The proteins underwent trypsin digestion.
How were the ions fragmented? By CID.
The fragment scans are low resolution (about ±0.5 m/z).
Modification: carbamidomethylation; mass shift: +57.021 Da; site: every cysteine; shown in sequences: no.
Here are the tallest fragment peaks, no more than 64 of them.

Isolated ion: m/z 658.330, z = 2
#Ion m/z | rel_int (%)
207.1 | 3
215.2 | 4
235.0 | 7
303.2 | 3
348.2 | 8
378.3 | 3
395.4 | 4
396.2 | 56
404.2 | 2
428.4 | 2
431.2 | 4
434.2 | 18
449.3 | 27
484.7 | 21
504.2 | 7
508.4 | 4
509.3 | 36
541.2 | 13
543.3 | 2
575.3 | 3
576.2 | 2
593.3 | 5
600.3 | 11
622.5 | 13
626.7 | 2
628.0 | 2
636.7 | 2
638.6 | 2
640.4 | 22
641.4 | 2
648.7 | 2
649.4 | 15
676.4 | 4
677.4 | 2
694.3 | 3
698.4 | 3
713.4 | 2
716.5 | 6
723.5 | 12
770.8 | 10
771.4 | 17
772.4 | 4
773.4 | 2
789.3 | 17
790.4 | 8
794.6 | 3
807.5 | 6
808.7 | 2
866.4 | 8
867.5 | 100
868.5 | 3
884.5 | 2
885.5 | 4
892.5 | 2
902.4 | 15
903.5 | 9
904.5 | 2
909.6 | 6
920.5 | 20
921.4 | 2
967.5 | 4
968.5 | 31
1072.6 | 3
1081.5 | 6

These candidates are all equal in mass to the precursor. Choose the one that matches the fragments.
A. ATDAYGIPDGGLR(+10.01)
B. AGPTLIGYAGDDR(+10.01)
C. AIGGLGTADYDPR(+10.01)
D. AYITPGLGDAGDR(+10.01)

Candidate D, AYITPGLGDAGDR(+10.01). Matches (b and y ions) = 4 for A, 3 for B, 4 for C and 17 for D.

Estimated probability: 0.99
Ions assigned: 428.4: y4, 543.3: y5, 600.3: y6, 713.4: y7, 867.5: y9, 434.2: y9²⁺, 968.5: y10, 484.7: y10²⁺, 1081.5: y11, 348.2: b3, 449.3: b4, 716.5: b7, 431.2: b4-H2O, 698.4: b7-H2O, 207.1: a2, 649.4: prec-H2O²⁺, 868.5: y9 M+1